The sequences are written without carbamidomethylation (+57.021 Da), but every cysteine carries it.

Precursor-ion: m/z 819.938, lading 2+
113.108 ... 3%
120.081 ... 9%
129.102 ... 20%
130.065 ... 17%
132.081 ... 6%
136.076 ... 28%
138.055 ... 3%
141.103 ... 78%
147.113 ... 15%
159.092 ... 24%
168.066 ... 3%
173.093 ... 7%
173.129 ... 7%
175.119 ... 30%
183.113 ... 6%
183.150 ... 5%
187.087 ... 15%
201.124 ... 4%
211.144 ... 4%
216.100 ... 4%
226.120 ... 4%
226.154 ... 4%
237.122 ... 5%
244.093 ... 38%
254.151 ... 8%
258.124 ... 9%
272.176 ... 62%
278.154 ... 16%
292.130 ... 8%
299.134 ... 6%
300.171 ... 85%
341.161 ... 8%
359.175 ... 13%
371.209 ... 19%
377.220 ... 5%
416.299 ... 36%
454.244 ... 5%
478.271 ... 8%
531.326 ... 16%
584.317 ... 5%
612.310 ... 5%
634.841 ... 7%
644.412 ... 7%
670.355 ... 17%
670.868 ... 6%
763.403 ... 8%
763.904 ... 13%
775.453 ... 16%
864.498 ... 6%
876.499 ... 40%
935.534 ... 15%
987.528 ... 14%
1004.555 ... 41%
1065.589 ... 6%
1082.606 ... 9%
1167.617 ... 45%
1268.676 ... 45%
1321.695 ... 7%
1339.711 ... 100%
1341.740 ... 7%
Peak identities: 175.119 y1, 416.299 y3, 531.326 y4, 644.412 y5, 775.453 y6, 876.499 y7, 1004.555 y8, 1167.617 y9, 584.317 y9^2, 1268.676 y10, 634.841 y10^2, 1339.711 y11, 670.355 y11^2, 763.403 y12^2, 300.171 b2, 371.209 b3, 987.528 y8-NH3, 1321.695 y11-H2O, 454.244 b4-H2O, 272.176 a2, 173.093 int AT, 258.124 int WA, 292.130 int YQ, 341.161 int WAT-H2O, 359.175 int WAT, 136.076 imm. Y, 159.092 imm. W, 763.904 y12^2 M+1
Rank 1: IWATYQTMLDKIR
Chance of being right: 99%
Alternative assignments: nothing close
Formula: C75H119N19O20S
Backbone bonds with an ion: 11 of 12
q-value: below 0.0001
Protein: Collagen alpha-1(XVIII) chain (Col18a1, P39061)
Protein's organism: Mus musculus
Order not shown by the fragments: K11-I12

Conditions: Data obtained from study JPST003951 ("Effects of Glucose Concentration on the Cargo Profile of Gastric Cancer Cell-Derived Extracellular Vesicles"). The sample was sourced from Mus musculus. The sample: strain: GAN-KP gastric cancer cells; material: extracellular vesicles from conditioned medium. Protein digestion was performed with trypsin. Tandem mass spectra were obtained on Q Exactive.